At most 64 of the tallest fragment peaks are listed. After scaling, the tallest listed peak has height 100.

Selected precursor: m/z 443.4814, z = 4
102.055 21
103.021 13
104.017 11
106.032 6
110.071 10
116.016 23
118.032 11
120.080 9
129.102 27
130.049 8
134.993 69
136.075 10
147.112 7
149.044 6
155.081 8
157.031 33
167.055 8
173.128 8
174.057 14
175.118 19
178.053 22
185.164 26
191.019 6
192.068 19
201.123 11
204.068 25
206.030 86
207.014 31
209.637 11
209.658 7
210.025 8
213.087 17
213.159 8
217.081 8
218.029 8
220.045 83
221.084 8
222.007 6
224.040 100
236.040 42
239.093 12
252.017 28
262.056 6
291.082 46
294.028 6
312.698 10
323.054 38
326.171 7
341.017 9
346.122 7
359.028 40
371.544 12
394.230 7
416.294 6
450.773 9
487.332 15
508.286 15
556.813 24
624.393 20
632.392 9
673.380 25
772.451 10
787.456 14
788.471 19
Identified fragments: y1 (175.12), y3 (416.29), y4 (487.33), y5 (624.39), y5++ (312.70), y6 (787.46), y6++ (394.23), y7++ (450.77), y8++ (508.29), y9++ (556.81), y9+++ (371.54), b2 (201.12), a2 (173.13), imm. E (102.06), imm. H (110.07), imm. Y (136.08)
Sequence: LSEEAEPDIYHAIKR (99%)
Calculated mass: 1769.8948 Da
Error: +0.9 ppm
Explained intensity: 17%
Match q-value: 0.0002
Measured neutral mass: 1769.896 Da
Order taken from the database: L1-S2, E3-E6, I13-K14

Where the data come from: The digest was prepared with trypsin. Recorded on Q Exactive HF.